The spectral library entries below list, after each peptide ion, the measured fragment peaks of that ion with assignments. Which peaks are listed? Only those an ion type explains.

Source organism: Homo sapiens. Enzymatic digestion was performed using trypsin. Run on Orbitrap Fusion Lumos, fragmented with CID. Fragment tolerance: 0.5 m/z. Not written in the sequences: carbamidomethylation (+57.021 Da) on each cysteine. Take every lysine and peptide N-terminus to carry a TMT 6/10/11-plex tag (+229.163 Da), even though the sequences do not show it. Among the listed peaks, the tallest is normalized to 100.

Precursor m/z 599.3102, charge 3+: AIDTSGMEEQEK
317.24 | 9 <y(3)^2>
376.27 | 100 <y(1)>
377.25 | 9 <y(1) M+1>
378.76 | 4 <b(6)-H2O^2>
381.70 | 8 <y(4)^2>
414.27 | 6 <b(2)>
446.36 | 7 <y(5)^2>
453.24 | 16 <b(7)^2>
505.33 | 66 <y(2)>
506.26 | 6 <y(2) M+1>
508.76 | 5 <b(8)-H2O^2>
517.83 | 40 <b(8)^2>
573.35 | 13 <b(9)-H2O^2>
582.44 | 65 <b(9)^2>
593.32 | 7 <precursor-H2O^3>
616.29 | 10 <y(3)-NH3>
630.40 | 6 <b(4)>
633.40 | 36 <y(3)>
637.40 | 5 <b(10)-H2O^2>
646.46 | 18 <b(10)^2>
701.90 | 12 <b(11)-H2O^2>
710.83 | 93 <b(11)^2>
717.43 | 14 <b(5)>
718.33 | 5 <b(5) M+1>
745.40 | 9 <y(4)-NH3>
762.43 | 14 <y(4)>
774.37 | 29 <b(6)>
775.55 | 8 <b(6) M+1>
891.44 | 5 <y(5)>
905.46 | 40 <b(7)>
906.46 | 7 <b(7) M+1>
1034.50 | 32 <b(8)>
1035.50 | 6 <b(8) M+1>
1163.51 | 15 <b(9)>
Conf.: confident, 99%

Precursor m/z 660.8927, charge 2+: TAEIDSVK
303.21 | 4 <a(1)>
331.24 | 10 <b(1)>
376.25 | 27 <y(1)>
377.27 | 2 <y(1) M+1>
402.25 | 8 <b(2)>
475.32 | 8 <y(2)>
503.22 | 3 <a(3)>
531.28 | 27 <b(3)>
562.35 | 100 <y(3)>
563.38 | 3 <y(3) M+1>
616.40 | 3 <a(4)>
644.34 | 16 <b(4)>
651.92 | 38 <precursor-H2O^2>
677.38 | 17 <y(4)>
741.37 | 2 <b(5)-H2O>
759.37 | 94 <b(5)>
760.33 | 5 <b(5) M+1>
790.46 | 21 <y(5)>
828.38 | 2 <b(6)-H2O>
846.37 | 10 <b(6)>
901.49 | 4 <y(6)-H2O>
917.56 | 4 <a(7)>
919.52 | 12 <y(6)>
927.52 | 6 <b(7)-H2O>
945.49 | 14 <b(7)>
990.53 | 21 <y(7)>
Conf.: confident, 99%

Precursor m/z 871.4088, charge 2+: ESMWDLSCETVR
331.17 | 9 <a(1)>
359.19 | 21 <b(1)>
375.20 | 11 <y(3)>
446.25 | 21 <b(2)>
549.31 | 10 <a(3)>
559.27 | 5 <b(3)-H2O>
577.24 | 30 <b(3)>
664.31 | 6 <y(5)>
735.31 | 13 <a(4)>
751.34 | 18 <y(6)>
763.36 | 27 <b(4)>
846.43 | 12 <y(7)-H2O>
862.50 | 33 <precursor-H2O^2>
864.42 | 91 <y(7)>
865.37 | 6 <y(7) M+1>
878.40 | 100 <b(5)>
879.36 | 5 <b(5) M+1>
979.39 | 25 <y(8)>
991.40 | 31 <b(6)>
1060.50 | 5 <b(7)-H2O>
1078.52 | 21 <b(7)>
1165.54 | 37 <y(9)>
1220.54 | 5 <b(8)-H2O>
1238.57 | 9 <b(8)>
1296.53 | 18 <y(10)>
1365.59 | 5 <y(11)-H2O>
1367.59 | 23 <b(9)>
1383.59 | 48 <y(11)>
1384.59 | 5 <y(11) M+1>
1450.65 | 9 <b(10)-H2O>
1468.61 | 10 <b(10)>
1549.65 | 8 <b(11)-H2O>
1567.64 | 14 <b(11)>
Conf.: confident, 99%